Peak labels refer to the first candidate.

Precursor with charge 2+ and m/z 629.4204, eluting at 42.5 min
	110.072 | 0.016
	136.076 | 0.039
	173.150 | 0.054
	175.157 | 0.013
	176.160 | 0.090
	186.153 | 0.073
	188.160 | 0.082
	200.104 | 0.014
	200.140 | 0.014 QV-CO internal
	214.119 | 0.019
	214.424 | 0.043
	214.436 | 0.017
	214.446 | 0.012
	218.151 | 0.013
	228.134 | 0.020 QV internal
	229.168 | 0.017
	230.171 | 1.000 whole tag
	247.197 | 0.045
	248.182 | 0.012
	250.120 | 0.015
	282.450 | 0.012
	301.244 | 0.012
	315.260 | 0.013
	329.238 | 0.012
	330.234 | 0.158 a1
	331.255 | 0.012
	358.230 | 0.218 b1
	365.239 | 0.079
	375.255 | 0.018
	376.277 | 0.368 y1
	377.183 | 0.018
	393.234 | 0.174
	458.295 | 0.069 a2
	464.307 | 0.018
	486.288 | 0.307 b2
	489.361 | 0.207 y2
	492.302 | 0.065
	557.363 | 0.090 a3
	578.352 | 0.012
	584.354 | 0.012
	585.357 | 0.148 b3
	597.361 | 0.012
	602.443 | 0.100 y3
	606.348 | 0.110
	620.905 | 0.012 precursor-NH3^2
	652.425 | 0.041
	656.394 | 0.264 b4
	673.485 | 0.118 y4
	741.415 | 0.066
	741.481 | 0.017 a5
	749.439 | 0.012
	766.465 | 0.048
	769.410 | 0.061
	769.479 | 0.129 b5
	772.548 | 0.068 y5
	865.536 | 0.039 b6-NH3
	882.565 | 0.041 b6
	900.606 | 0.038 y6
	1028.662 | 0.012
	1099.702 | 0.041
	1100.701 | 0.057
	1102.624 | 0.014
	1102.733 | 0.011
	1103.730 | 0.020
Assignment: [TMT6plex]-QQVALLK[TMT6plex]
Estimated probability: 99%
Modified residues: a TMT 6/10/11-plex tag on the N-terminus and a TMT 6/10/11-plex tag on K7
Molecular formula: C52[13C]8H106N12[15N]2O14
Calculated mass: 1256.8222 Da
Precursor mass error: +3.2 ppm
Matched intensity: 69%
Backbone bonds with an ion: 6 of 6
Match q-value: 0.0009
Protein: Aminoacyl tRNA synthase complex-interacting multifunctional protein 1 (Aimp1, P31230)
Residues: 27-33
Protein's organism: Mus musculus
Measured neutral mass: 1256.826 Da

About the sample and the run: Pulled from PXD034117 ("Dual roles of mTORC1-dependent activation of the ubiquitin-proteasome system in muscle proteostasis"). Biological source: Mus musculus. Recorded for this sample: material: skeletal muscle. The protease here was trypsin. Recorded on Q Exactive HF.